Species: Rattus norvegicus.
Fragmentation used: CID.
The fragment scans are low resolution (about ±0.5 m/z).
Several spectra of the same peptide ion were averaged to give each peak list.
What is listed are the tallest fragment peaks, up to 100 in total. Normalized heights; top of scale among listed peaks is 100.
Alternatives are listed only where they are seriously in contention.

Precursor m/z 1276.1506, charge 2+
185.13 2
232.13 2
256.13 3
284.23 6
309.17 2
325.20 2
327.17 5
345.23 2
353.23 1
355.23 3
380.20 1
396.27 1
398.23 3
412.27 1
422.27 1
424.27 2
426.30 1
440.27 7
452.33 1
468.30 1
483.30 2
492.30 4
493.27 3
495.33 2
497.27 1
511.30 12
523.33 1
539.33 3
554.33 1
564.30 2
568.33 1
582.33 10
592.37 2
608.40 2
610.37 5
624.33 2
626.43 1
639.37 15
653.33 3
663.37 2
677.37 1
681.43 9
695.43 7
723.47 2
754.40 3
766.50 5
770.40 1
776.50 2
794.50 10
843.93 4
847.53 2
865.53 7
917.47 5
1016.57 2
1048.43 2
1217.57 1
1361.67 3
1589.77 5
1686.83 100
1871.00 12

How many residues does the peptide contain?
26 residues long.

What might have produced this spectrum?
#1 ALVAPASALAPGGNSGNSVYDFFLGR, 99%

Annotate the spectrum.
y2 (232.13), y3 (345.23), y4 (492.30), y5 (639.37), y6 (754.40), y7 (917.47), y8 (1016.57), y10 (1217.57), y12 (1361.67), y15 (1589.77), y16 (1686.83), y16^2 (843.93), y18 (1871.00), b2 (185.13), b3 (284.23), b4 (355.23), b5 (452.33), b6 (523.33), b7 (610.37), b8 (681.43), b9 (794.50), b10 (865.53), b7-H2O (592.37), b8-H2O (663.37), b9-H2O (776.50), b10-H2O (847.53), a3 (256.13), a5 (424.27), a6 (495.33), a7 (582.33), a8 (653.33), a9 (766.50)

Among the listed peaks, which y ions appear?
y2, y3, y4, y5, y6, y7, y8, y10, y12, y15, y16 and y18.

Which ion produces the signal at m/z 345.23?
The identity of the m/z 345.23 peak is y3: the last 3 residues (LGR), charge 1+.

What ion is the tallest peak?
Peak at m/z 1686.83, assigned y16: the last 16 residues (PGGNSGNSVYDFFLGR), charge 1+.

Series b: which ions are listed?
b2, b3, b4, b5, b6, b7, b8, b9 and b10.